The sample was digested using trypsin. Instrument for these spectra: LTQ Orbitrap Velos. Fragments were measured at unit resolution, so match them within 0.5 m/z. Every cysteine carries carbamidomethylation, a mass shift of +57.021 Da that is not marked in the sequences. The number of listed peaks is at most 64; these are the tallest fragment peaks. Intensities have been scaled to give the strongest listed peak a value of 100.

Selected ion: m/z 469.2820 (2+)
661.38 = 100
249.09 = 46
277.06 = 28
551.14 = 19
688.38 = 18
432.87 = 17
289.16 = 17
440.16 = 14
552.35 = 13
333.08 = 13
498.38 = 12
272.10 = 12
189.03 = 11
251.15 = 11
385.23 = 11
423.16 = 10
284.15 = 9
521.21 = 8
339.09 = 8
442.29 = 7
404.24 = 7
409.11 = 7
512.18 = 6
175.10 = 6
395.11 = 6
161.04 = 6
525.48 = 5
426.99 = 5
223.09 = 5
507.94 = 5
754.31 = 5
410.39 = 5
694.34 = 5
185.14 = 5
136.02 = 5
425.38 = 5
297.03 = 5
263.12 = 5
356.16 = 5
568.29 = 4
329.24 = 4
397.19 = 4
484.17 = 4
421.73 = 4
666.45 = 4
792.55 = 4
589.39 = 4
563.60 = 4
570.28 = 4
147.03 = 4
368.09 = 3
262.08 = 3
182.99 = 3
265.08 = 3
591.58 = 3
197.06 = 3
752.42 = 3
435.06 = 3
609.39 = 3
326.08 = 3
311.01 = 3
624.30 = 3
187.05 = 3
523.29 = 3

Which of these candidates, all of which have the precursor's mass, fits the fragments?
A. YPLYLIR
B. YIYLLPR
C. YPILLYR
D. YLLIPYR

Best fit: B

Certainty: very high
Matched peaks: y1 (175.10), a2 (249.09), y2 (272.10), b2 (277.06), y3 (385.23), b3-17 (423.16), b3 (440.16), y4 (498.38), y5 (661.38), b5 (666.45)